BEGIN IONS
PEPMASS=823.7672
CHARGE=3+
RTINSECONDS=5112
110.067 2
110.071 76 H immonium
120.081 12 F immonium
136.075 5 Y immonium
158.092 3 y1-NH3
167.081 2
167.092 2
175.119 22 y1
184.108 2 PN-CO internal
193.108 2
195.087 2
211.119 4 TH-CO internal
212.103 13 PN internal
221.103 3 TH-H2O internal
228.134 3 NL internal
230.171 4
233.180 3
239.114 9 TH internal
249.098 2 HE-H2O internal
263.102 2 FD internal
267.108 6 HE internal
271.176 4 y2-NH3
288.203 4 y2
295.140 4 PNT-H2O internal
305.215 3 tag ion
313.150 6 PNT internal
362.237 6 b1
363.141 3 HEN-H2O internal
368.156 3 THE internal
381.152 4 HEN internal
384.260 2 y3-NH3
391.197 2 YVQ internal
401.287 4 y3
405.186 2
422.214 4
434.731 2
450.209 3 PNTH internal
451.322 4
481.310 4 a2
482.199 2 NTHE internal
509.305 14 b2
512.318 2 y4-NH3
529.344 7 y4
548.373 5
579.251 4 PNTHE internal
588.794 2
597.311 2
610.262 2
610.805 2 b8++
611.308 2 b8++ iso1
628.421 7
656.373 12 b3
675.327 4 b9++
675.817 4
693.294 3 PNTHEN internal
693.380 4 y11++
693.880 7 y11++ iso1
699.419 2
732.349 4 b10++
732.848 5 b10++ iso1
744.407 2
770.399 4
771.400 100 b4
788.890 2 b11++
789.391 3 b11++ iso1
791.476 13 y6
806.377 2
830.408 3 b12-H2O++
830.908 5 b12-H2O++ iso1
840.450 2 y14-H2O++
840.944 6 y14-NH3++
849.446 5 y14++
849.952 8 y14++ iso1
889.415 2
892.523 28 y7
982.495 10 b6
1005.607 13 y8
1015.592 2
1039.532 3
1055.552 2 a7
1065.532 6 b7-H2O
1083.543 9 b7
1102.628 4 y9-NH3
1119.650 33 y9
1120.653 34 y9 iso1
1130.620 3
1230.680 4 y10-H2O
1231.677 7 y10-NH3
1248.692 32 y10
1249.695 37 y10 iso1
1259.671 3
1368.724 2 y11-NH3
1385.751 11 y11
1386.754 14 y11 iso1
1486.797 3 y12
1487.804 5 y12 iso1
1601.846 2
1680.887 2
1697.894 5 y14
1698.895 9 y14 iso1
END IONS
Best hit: (tmtpro)-GFFDPNTHENLTYVQLLR as its M+1 isotope
Conf.: 0.90
Molecular formula: C107[13C]7H171N27[15N]2O32; Calculated mass: 2467.2820 Da; Backbone bonds with an ion: 15 of 17; Organism: Homo sapiens; Neutral mass: 2468.280 Da (M+1 peak)

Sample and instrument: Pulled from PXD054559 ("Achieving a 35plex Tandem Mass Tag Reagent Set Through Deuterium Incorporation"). Sampled organism(s): Homo sapiens. Sample details: material: cells. Protease: trypsin. The fragmentation method was HCD.